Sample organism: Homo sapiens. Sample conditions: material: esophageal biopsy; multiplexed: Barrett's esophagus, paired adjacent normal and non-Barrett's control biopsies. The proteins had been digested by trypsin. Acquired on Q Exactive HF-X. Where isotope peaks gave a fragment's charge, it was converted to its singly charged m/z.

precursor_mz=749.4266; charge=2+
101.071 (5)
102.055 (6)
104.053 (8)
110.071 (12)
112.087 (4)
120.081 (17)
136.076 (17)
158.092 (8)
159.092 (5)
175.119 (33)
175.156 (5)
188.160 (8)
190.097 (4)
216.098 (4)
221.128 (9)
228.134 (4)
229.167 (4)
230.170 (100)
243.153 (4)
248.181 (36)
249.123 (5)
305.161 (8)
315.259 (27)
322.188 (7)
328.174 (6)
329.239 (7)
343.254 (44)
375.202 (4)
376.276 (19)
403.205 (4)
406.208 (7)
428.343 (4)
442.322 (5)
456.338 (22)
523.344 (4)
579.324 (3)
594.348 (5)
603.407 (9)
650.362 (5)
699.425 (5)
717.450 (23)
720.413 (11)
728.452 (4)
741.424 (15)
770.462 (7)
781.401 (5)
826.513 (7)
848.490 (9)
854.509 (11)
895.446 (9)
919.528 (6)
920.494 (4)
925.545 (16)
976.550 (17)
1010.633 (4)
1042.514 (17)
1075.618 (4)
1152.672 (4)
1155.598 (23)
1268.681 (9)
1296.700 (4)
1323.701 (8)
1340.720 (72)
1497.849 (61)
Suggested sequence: [+229.1629]-LLFNMAGVTFR - 0.99
Molecular formula: C67[13C]4H113N16[15N]O16S
Calculated mass: 1496.8376 Da
Precursor error: +0.7 ppm
Matched intensity: 58%
Bonds covered: 10 of 10
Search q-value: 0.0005
Source protein: Deoxycytidylate deaminase (DCTD, P32321)
Organism: Homo sapiens
Order not fixed by the main ion series: none
Fragment assignments: y1 +R 175.119 | y2 +F 322.188 | y5 +GVT 579.324 | y6 +A 650.362 | y7 +M 781.401 | y8 +N 895.446 | y9 +F 1042.514 | y10 +L 1155.598 | b1 +[+229.1629]-L 343.254 | b2 +L 456.338 | b3 +F 603.407 | b4 +N 717.450 | b5 +M 848.490 | b6 +A 919.528 | b7 +G 976.550 | b8 +V 1075.618 | y1-NH3 158.092 | y2-NH3 305.161 | y3-NH3 406.208 | a1 315.259 | a2 428.343 | prec 1497.849 | int AGV 228.134 | int LFN 375.202 | imm M 104.053 | imm R-NH3 112.087 | imm F 120.081 | whole tag 230.170